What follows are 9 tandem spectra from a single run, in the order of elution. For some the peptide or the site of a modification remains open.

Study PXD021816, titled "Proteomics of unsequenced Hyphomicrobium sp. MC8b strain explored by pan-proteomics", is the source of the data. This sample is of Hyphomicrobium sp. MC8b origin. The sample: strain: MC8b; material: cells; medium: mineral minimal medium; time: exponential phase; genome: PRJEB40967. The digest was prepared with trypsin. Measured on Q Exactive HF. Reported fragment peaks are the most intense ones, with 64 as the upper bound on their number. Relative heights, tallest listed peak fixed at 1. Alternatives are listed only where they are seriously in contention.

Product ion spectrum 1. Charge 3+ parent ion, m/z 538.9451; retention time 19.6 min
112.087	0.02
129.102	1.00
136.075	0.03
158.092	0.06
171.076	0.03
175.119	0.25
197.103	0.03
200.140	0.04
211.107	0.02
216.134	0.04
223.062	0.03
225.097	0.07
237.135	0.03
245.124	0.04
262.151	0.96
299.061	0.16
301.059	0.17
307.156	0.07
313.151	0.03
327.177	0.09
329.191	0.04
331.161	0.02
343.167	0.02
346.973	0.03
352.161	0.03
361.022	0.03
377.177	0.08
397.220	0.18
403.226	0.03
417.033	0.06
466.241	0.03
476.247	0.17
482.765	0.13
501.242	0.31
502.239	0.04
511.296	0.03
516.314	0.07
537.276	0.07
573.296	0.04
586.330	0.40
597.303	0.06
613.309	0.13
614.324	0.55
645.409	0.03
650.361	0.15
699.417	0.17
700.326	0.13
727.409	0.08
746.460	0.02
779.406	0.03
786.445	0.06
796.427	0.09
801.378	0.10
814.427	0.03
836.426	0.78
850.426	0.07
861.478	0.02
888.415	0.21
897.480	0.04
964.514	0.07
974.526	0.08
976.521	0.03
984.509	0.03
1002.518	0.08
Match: RGE[Methyl]SGLISTSHVDSR
Confidence: 0.55
Close rivals: R[Methyl]GESGLISTSHVDSR, probability 0.15; R[Methyl]GESGIISTSHVDSR, probability 0.15
Neutral mass: 1613.813 Da
Fragment assignments for the leading candidate: 112.09 -> immonium R-NH3, 158.09 -> y1-NH3+, 175.12 -> y1+, 197.10 -> b2-NH3+, 225.10 -> int(SH), 237.14 -> int(HV), 245.12 -> y2-NH3+, 262.15 -> y2+, 307.16 -> y5++, 329.19 -> a3+, 352.16 -> int(HVD), 377.18 -> y3+, 476.25 -> y4+, 501.24 -> b5+, 586.33 -> a6+, 597.30 -> b6-NH3+, 613.31 -> y5+, 614.32 -> b6+, 699.42 -> a7+, 727.41 -> b7+, 796.43 -> b8-H2O+, 801.38 -> y7+, 888.42 -> y8+, 897.48 -> b9-H2O+, 974.53 -> a10+, 984.51 -> b10-H2O+, 1002.52 -> b10+

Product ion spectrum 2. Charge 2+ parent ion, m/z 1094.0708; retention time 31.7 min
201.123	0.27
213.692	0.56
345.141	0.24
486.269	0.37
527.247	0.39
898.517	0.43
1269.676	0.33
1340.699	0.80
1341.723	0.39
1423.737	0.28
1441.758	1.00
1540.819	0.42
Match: TVTNETVTAEELGGAKVHTTK as its M+1 isotope
Confidence: 0.90
Close rivals: none
Modified residues: none
Formula: C92H156N26O35
Intensity explained: 83%
Bonds covered: 7 of 20
Protein match: Propionyl-CoA carboxylase beta chain (HYPDE_29748, N0B2A1)
Neutral mass: 2186.127 Da (M+1 peak)
Fragment assignments: 201.12 -> b2+, 345.14 -> int(TNE), 486.27 -> y4+, 527.25 -> b5-H2O+, 898.52 -> y9+, 1269.68 -> y12+, 1340.70 -> y13+, 1423.74 -> y14-H2O+, 1441.76 -> y14+, 1540.82 -> y15+

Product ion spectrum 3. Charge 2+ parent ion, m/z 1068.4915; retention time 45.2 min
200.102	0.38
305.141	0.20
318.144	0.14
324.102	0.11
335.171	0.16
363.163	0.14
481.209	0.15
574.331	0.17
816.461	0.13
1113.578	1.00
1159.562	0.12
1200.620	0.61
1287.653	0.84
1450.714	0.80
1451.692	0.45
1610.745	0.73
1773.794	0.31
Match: unknown
Neutral mass: 2134.968 Da

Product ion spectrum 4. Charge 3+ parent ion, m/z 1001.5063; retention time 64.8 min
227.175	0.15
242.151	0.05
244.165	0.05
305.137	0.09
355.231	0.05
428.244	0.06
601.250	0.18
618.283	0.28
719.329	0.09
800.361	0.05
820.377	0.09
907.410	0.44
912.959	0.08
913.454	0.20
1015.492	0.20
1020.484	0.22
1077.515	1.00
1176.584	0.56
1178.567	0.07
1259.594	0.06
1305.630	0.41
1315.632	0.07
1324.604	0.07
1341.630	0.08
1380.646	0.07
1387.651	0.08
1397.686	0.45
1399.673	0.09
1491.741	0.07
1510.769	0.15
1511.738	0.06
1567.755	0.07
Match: ILQQDC[Carbamidomethyl]TRPVADIGKEVGLSTTPC[Carbamidomethyl]WR as its M+2 isotope
Confidence: 0.99
Close rivals: none
Modified residues: carbamidomethylation on C6 and carbamidomethylation on C24
Formula: C128H210N38O41S2
Intensity explained: 83%
Bonds covered: 13 of 25
Neutral mass: 3001.497 Da (M+2 peak)
Fragment assignments: 227.18 -> b2+, 242.15 -> int(LQ), 355.23 -> b3+, 601.25 -> y4-NH3+, 618.28 -> y4+, 719.33 -> y5+, 820.38 -> y6+, 907.41 -> y7+, 912.96 -> b16++, 913.45 -> b16++ isotope, 1015.49 -> b8+, 1020.48 -> y8+, 1077.52 -> y9+, 1176.58 -> y10+, 1305.63 -> y11+, 1380.65 -> b12-NH3+, 1397.69 -> b12+, 1510.77 -> b13+

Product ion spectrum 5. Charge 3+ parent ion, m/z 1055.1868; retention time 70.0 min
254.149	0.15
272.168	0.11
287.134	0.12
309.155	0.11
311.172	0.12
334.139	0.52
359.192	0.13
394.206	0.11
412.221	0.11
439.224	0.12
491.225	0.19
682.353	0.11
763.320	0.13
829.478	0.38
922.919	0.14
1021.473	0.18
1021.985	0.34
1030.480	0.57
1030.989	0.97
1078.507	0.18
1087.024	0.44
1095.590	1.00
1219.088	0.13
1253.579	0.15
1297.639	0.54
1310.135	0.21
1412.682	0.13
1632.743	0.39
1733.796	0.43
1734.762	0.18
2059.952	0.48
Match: GQTGLSIAFDLPTQTGYDSDHELARGEVGK as its M+1 isotope
Confidence: 0.90
Close rivals: none
Modified residues: none
Formula: C136H212N38O49
Intensity explained: 84%
Bonds covered: 11 of 29
Neutral mass: 3162.539 Da (M+1 peak)
Fragment assignments: 287.13 -> b3+, 334.14 -> int(AFD), 359.19 -> int(TGLS), 439.22 -> b5-H2O+, 829.48 -> y8+, 922.92 -> y17-NH3++, 1021.47 -> y19-H2O++, 1021.99 -> y19-NH3++, 1030.48 -> y19++, 1030.99 -> y19++ isotope, 1078.51 -> y20-NH3++, 1087.02 -> y20++, 1095.59 -> y10+, 1253.58 -> y23++, 1297.64 -> y12+, 1310.14 -> y24++, 1412.68 -> y13+, 1632.74 -> y15+, 1733.80 -> y16+, 2059.95 -> y19+

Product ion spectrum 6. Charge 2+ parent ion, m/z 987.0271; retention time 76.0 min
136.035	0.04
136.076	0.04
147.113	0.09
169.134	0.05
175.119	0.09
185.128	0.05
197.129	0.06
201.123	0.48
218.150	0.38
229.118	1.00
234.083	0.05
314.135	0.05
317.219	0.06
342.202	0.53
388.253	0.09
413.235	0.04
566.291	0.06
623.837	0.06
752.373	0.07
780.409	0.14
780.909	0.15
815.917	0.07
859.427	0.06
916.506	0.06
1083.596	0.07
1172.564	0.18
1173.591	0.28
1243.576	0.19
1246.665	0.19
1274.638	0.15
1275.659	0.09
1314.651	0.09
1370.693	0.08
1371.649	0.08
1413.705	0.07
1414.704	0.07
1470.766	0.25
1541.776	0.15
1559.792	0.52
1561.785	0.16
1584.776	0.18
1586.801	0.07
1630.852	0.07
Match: DLLAPTDYPRLDVDAVAK as its M+1 isotope
Confidence: 0.99
Close rivals: none
Modified residues: none
Formula: C88H142N22O29
Intensity explained: 67%
Bonds covered: 10 of 17
Protein match: Trimethylamine monooxygenase (SAMN04488557_1893, A0A1I7NF14)
Neutral mass: 1972.040 Da (M+1 peak)
Fragment assignments: 136.08 -> immonium Y, 147.11 -> y1+, 185.13 -> int(LA), 201.12 -> a2+, 218.15 -> y2+, 229.12 -> b2+, 314.14 -> int(PTD), 317.22 -> y3+, 342.20 -> b3+, 388.25 -> y4+, 413.24 -> b4+, 623.84 -> y11++, 780.41 -> y14++, 780.91 -> y14++ isotope, 815.92 -> y15++, 1083.60 -> y10+, 1246.67 -> y11+, 1370.69 -> b12+, 1541.78 -> y14-H2O+, 1559.79 -> y14+, 1584.78 -> b14+, 1630.85 -> y15+

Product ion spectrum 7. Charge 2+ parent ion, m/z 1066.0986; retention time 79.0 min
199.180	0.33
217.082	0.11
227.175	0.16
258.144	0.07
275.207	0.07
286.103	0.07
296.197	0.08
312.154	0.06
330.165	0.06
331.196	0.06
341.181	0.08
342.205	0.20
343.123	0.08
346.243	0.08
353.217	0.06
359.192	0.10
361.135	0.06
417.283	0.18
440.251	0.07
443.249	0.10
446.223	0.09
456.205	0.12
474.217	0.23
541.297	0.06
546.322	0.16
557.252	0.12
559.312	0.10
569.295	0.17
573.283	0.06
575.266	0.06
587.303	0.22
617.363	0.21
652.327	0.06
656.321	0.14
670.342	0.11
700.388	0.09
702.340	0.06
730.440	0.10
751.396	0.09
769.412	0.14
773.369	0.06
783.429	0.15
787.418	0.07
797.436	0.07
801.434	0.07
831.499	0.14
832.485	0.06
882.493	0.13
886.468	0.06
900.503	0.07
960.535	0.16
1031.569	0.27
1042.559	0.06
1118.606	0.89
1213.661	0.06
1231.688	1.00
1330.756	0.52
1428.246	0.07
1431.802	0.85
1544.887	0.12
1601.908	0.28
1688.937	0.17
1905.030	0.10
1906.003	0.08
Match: none found
Neutral mass: 2130.183 Da

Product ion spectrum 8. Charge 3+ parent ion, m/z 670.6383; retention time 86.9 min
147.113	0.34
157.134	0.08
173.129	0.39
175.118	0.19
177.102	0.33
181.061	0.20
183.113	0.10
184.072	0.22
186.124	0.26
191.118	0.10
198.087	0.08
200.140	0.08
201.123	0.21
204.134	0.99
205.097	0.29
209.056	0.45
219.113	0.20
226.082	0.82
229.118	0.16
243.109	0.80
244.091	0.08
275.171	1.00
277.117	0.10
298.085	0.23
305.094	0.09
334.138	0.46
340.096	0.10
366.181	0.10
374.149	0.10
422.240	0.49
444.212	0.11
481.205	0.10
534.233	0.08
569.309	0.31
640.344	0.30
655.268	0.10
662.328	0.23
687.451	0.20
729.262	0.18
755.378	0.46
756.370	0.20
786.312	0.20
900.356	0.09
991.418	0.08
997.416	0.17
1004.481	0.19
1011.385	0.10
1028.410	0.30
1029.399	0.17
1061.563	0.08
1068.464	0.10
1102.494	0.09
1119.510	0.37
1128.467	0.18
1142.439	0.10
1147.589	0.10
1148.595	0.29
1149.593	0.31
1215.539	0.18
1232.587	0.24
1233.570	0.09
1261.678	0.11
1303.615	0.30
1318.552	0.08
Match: unknown
Neutral mass: 2008.893 Da

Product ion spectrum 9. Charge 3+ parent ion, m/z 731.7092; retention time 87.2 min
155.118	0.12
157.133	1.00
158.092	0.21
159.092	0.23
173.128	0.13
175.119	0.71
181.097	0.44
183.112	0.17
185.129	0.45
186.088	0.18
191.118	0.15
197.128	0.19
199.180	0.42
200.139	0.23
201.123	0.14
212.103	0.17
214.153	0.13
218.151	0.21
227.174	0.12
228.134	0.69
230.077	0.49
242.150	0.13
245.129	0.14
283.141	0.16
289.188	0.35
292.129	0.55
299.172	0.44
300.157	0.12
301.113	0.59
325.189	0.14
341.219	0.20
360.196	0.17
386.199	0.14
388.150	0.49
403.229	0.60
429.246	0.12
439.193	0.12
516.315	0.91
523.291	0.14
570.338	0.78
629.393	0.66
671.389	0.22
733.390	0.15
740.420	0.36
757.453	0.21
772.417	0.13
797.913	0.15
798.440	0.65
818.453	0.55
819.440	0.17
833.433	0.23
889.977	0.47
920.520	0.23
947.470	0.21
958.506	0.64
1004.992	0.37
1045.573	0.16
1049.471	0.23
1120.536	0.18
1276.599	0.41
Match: ALDDLAEEGIVQVFTPIAGGR and a sodium ion in place of a proton (+21.982 Da), position not fixed by the fragments
Confidence: 0.90
Close rivals: none
Protein match: Peptide chain release factor 3 (prfC, A0A1I7NT30)
Neutral mass: 2192.106 Da
Fragment assignments: 157.13 -> a2+, 158.09 -> y1-NH3+, 175.12 -> y1+, 185.13 -> b2+, 186.09 -> int(AGG), 242.15 -> int(IAG), 299.17 -> int(IAGG), 300.16 -> b3+, 341.22 -> int(IVQ), 360.20 -> y4+, 523.29 -> y10++, 570.34 -> y6+, 671.39 -> y7+, 733.39 -> y14++, 797.91 -> y15++, 818.45 -> y8+, 833.43 -> y16++, 889.98 -> y17++, 947.47 -> y18++, 1004.99 -> y19++, 1045.57 -> y10+, 1049.47 -> b10+, 1276.60 -> b12+